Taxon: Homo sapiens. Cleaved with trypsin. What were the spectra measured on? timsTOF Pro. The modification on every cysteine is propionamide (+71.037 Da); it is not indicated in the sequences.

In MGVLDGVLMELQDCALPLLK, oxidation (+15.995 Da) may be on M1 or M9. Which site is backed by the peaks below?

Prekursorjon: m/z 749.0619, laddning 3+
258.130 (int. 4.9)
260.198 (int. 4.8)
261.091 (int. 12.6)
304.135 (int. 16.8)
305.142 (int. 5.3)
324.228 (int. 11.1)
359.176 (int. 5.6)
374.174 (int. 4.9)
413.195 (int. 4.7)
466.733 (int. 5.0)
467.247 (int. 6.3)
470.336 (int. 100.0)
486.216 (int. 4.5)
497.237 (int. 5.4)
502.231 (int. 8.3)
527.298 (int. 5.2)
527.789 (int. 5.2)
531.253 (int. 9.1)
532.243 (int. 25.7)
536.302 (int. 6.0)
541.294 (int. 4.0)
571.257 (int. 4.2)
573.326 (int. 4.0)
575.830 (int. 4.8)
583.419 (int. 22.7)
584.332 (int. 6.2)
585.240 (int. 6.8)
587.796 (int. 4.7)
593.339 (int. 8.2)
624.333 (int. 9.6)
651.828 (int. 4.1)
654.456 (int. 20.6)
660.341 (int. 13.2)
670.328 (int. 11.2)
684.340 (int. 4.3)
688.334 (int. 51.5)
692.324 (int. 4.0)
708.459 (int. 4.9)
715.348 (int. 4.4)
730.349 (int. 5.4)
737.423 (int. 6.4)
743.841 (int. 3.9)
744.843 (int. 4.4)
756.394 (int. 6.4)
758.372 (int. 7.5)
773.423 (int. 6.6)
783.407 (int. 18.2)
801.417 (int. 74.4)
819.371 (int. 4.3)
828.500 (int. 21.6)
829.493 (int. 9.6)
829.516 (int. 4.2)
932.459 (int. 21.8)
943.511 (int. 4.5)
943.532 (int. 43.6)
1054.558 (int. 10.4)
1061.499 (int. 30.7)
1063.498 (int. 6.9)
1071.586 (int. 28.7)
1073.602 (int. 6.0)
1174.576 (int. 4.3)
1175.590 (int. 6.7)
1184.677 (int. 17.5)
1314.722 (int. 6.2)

M1 fits b5 at 532.243, b7 at 688.334 and b8 at 801.417; the alternative, M9, fails to. The peptide is M(ox)GVLDGVLMELQDCALPLLK, with the modification on M1.

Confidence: very strong
Peak identities:
m/z 260.198: y2
m/z 470.336: y4
m/z 583.419: y5
m/z 654.456: y6
m/z 828.500: y7
m/z 943.532: y8
m/z 1071.586: y9
m/z 536.302: y9^2
m/z 1184.677: y10
m/z 304.135: b3
m/z 532.243: b5
m/z 688.334: b7
m/z 801.417: b8
m/z 932.459: b9
m/z 1061.499: b10
m/z 1174.576: b11
m/z 1054.558: y9-NH3
m/z 527.298: y9-H2O^2
m/z 527.789: y9-NH3^2
m/z 584.332: y10-NH3^2
m/z 571.257: b6-H2O
m/z 624.333: b7-CH4SO
m/z 670.328: b7-H2O
m/z 737.423: b8-CH4SO
m/z 783.407: b8-H2O
m/z 660.341: a7
m/z 773.423: a8
m/z 261.091: ME internal
m/z 324.228: LPL internal
m/z 359.176: CAL internal
m/z 374.174: LME internal
m/z 502.231: MELQ internal